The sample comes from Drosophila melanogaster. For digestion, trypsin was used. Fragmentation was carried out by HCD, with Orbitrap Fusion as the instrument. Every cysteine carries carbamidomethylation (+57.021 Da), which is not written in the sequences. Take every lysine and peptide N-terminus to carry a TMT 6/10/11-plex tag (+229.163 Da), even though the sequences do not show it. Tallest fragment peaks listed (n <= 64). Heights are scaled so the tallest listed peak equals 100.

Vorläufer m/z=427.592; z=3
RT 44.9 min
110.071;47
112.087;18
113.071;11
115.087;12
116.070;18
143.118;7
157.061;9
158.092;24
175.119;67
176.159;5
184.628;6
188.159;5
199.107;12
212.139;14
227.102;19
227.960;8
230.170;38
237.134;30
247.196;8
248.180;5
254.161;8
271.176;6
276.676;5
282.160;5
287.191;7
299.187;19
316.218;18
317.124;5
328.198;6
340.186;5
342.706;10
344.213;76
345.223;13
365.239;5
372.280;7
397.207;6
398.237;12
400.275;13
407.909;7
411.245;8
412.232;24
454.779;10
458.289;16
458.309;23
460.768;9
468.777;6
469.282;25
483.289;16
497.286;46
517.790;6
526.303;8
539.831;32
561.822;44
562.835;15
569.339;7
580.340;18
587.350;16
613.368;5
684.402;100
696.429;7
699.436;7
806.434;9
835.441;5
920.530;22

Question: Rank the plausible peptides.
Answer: NPRPELGLR 99%

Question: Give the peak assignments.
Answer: 112.087 = imm R-NH3 | 158.092 = y1-NH3 | 175.119 = y1 | 199.107 = internal-PE-CO | 227.102 = internal-PE | 230.170 = cleaved tag | 254.161 = internal-PR | 271.176 = y2-NH3 | 299.187 = b3 2+ | 316.218 = a1 | 328.198 = y3-NH3 | 340.186 = internal-PEL | 342.706 = y6 2+ | 344.213 = b1 | 345.223 = y3 | 397.207 = internal-PELG | 412.232 = b5 2+ | 458.309 = y4 | 460.768 = y8-NH3 2+ | 468.777 = b6 2+ | 469.282 = y8 2+ | 497.286 = b7 2+ | 569.339 = y5-H2O | 580.340 = b3-NH3 | 587.350 = y5 | 684.402 = y6 | 806.434 = b5-NH3 | 920.530 = y8-NH3

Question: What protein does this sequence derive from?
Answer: Serpin, putative (nec, Q9U5W7), residues 56 to 64.

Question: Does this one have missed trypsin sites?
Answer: None present.

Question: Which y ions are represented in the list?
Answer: y1, y3, y4, y5, y6 and y8.